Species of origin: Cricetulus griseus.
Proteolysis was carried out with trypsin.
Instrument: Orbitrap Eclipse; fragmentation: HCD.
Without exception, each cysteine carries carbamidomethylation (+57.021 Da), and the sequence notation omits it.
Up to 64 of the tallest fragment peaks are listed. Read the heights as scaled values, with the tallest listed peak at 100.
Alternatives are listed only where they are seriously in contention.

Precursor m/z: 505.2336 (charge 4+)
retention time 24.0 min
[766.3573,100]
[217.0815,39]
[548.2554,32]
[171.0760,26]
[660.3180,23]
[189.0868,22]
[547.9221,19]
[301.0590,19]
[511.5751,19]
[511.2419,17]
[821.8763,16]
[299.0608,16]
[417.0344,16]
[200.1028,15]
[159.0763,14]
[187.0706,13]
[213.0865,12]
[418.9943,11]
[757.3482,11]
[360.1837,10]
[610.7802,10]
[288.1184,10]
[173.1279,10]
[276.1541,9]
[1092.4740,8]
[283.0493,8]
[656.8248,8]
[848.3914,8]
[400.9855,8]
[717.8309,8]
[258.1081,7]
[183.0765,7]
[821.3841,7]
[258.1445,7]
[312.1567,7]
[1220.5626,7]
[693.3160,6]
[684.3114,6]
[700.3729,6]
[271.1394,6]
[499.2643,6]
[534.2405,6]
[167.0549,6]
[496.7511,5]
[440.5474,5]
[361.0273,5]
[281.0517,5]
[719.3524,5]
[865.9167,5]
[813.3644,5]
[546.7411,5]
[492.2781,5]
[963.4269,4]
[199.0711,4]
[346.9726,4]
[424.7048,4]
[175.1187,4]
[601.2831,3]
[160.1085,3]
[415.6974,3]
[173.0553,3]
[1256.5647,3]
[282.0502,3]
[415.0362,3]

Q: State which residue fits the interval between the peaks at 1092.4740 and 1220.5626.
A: The gap comes to 128.0886. The residue that fits is lysine (K), residue mass 128.0950.

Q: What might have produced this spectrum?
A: TDAAQPDVKEDEGKEEEK (0.99)

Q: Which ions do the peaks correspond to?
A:
159.0763	DA-28 internal
187.0706	DA internal
189.0868	a2
199.0711	b2-18
200.1028	AQ internal
213.0865	PD internal
217.0815	b2
258.1081	DAA internal
258.1445	y2-18
271.1394	AAQ internal
276.1541	y2
288.1184	b3
312.1567	PDV internal
360.1837	y6^2
415.6974	y7-18^2
424.7048	y7^2
440.5474	y11^3
511.2419	y13^3
511.5751	y13^3+i
534.2405	y4
546.7411	y9^2
601.2831	y16^3
610.7802	y10^2
660.3180	y11^2
717.8309	y12^2
719.3524	y6
757.3482	y13-18^2
766.3573	y13^2
821.3841	y14-18^2
821.8763	y14-17^2
848.3914	y7
865.9167	y15^2
963.4269	y8
1092.4740	y9
1220.5626	y10

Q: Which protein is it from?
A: Calnexin (H671_7g18220, A0A061I3K8), residues 518 to 535 (other genes whose proteins hold it: 1).

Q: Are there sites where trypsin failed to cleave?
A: No cut occurred after K9 and K14, so the count is 2.